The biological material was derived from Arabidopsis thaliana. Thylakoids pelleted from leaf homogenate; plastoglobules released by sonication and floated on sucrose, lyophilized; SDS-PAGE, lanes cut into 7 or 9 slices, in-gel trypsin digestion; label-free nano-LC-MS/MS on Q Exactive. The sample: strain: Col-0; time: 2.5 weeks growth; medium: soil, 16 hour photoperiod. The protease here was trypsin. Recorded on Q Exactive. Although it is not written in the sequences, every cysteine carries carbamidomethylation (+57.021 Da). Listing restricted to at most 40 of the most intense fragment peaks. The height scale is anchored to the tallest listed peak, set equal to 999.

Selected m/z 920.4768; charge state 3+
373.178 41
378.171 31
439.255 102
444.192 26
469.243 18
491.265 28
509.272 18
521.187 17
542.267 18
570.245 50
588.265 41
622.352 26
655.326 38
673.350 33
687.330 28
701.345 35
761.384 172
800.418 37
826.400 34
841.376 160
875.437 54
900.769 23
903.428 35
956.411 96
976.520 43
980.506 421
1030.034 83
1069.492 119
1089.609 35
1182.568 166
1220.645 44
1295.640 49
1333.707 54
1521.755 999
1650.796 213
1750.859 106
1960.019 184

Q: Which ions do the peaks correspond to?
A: y13 1521.755, y17^2 980.506, y14 1650.796, y17 1960.019, y13^2 761.384, y10 1182.568, y7 841.376, y9 1069.492, internal PIVE 439.255, y8 956.411, y18^2 1030.034, y15^2 875.437, b6-H2O 570.245, y11 1295.640, b12-H2O 1220.645, b6 588.265, y5 655.326, b8 800.418, b7 701.345, a7 673.350

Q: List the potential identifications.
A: ISQDSGLVPIVEPEILLDGEHDIDR
Confidence: very strong, 99%
Runners-up: none close

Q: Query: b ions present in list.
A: b6, b7 and b8.

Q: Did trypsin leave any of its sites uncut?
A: Missed sites: 0.

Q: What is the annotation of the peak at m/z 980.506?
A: m/z 980.506 is y17^2: the last 17 residues (PIVEPEILLDGEHDIDR), charge 2+.